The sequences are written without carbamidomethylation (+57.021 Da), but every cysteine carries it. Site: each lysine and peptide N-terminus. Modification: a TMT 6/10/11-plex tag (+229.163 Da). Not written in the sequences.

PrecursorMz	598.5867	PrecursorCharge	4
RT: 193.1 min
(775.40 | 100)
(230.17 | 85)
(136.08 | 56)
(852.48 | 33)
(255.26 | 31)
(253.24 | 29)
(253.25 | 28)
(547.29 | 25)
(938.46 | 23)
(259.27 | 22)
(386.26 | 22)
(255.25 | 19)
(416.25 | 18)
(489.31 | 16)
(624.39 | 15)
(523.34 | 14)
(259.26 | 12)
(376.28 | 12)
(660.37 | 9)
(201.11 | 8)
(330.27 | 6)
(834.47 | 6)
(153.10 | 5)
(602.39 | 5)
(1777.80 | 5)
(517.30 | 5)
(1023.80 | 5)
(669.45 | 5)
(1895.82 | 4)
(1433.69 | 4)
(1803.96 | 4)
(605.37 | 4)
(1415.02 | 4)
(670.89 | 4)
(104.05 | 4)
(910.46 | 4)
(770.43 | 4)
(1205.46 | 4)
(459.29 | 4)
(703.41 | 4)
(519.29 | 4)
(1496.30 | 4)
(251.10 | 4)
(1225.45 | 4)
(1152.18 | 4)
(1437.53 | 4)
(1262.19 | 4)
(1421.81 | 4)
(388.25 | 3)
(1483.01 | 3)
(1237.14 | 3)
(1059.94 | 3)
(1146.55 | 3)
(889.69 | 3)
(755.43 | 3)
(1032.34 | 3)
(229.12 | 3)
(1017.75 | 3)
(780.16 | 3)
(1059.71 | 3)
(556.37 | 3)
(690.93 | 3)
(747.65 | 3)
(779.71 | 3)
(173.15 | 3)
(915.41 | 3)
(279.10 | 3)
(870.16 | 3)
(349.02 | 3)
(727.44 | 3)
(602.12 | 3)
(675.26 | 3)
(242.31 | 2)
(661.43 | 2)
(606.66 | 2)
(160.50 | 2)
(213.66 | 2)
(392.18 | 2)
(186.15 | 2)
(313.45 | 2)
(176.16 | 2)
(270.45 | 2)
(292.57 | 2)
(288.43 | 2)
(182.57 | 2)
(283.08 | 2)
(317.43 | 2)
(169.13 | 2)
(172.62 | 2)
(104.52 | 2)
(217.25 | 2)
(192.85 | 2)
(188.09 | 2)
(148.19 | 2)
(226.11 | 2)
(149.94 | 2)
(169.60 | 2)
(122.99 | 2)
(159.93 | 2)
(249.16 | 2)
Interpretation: WMLDYLMKPMTFK (confident)
Elemental formula: C105[13C]12H182N19[15N]3O24S3; Mass error: +0.2 ppm; Explained intensity: 56%; Bond coverage: 12 of 12; Stretches of unproven order: none
Assignments: 104.05 (immonium M), 136.08 (immonium Y), 229.12 (int. LD), 230.17 (whole tag), 251.10 (int. DY-CO), 279.10 (int. DY), 376.28 (y1), 388.25 (a1), 416.25 (b1), 489.31 (int. MK), 519.29 (a2), 523.34 (y2), 547.29 (b2), 602.39 (int. LMK), 605.37 (y6++), 624.39 (y3), 660.37 (b3), 670.89 (y7++), 727.44 (y8++), 755.43 (y4), 770.43 (b8++), 775.40 (b4), 834.47 (y5-H2O), 852.48 (y5), 910.46 (a5), 938.46 (b5)

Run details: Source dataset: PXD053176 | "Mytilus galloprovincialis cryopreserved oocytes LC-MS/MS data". The sample was obtained from Mytilus galloprovincialis. Experimental condition: material: oocytes; multiplexed conditions: seawater control, DMSO 1.5 M, ethylene glycol 1.5 M, each cryoprotectant with flash freezing or monitored slow freezing; fraction: 8. Proteolysis: trypsin. The experiment used LTQ Orbitrap Elite as its mass spectrometer.